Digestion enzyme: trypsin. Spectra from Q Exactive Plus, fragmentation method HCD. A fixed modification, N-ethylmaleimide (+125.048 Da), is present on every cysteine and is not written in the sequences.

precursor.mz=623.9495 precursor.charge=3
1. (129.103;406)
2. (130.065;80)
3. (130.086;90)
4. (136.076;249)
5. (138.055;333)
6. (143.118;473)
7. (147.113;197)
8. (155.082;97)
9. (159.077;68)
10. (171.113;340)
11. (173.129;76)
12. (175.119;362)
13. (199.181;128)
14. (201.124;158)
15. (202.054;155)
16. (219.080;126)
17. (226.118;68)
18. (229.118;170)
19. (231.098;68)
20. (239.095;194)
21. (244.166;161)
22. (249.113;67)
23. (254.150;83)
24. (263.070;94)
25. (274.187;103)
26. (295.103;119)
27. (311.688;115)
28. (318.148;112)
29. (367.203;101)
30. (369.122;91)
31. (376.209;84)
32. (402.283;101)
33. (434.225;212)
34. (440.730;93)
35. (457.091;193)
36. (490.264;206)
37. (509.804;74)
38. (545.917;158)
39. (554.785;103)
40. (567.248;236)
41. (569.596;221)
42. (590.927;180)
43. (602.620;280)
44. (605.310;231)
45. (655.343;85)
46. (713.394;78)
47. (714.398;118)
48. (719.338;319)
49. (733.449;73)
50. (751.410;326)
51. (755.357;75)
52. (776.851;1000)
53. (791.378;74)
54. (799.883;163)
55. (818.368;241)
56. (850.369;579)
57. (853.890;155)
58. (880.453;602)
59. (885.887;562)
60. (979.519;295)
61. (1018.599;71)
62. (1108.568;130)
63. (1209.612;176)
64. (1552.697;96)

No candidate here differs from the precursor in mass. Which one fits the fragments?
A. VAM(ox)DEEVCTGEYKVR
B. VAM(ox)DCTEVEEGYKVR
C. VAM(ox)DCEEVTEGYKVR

B fits best. Matched b and y ion counts: 12 for A, 21 for B and 15 for C.

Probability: 99%
Annotated peaks:
175.119: y1
274.187: y2
402.283: y3
311.688: y5^2
751.410: y6
376.209: y6^2
880.453: y7
440.730: y7^2
979.519: y8
490.264: y8^2
1108.568: y9
554.785: y9^2
1209.612: y10
605.310: y10^2
719.338: y11^2
1552.697: y12
776.851: y12^2
850.369: y13^2
567.248: y13^3
885.887: y14^2
590.927: y14^3
171.113: b2
318.148: b3
367.203: y6-H2O^2
818.368: y13-CH4SO^2
853.890: y14-CH4SO^2
254.150: b3-CH4SO
143.118: a2
602.620: precursor-CH4SO^3
201.124: int. EV-CO
219.080: int. AM(ox)
229.118: int. EV
231.098: int. TE
263.070: int. M(ox)D
136.076: Y immonium